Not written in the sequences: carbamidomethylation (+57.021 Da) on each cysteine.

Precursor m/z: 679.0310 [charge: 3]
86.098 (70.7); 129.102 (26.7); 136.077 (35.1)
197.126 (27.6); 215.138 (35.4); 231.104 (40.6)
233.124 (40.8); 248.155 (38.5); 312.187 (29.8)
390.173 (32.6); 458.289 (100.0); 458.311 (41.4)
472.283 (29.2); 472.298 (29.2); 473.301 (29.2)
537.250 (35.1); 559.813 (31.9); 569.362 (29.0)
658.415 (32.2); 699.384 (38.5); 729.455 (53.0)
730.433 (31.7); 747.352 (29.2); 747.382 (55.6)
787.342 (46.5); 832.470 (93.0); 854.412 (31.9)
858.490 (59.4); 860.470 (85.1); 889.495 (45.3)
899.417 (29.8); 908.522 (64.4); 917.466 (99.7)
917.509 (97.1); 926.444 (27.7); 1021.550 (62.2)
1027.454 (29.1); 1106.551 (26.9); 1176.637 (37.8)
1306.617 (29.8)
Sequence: LREQYGLGPYEAVTPLTK [high]
Theoretical neutral mass: 2034.0786 Da; Mass error: -3.6 ppm; Share of listed intensity explained: 41%; Bond coverage: 8 of 17; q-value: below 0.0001; Protein's organism: Homo sapiens; Precursor neutral mass: 2034.071 Da
Identified fragments: immonium L/I (86.098), y1-H2O (129.102), immonium Y (136.077), y4 (458.289), y10²⁺ (559.813), y6 (658.415), y7 (729.455), b6 (747.382), a7 (832.470), y8 (858.490), b7 (860.470), y9 (1021.550), b11 (1306.617)

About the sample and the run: The origin of the sample is Homo sapiens. Conditions of this sample: material: induced pluripotent stem cells; strain: 32R1-P32. Proteins were subjected to digestion with trypsin. Spectrometer: TripleTOF 5600.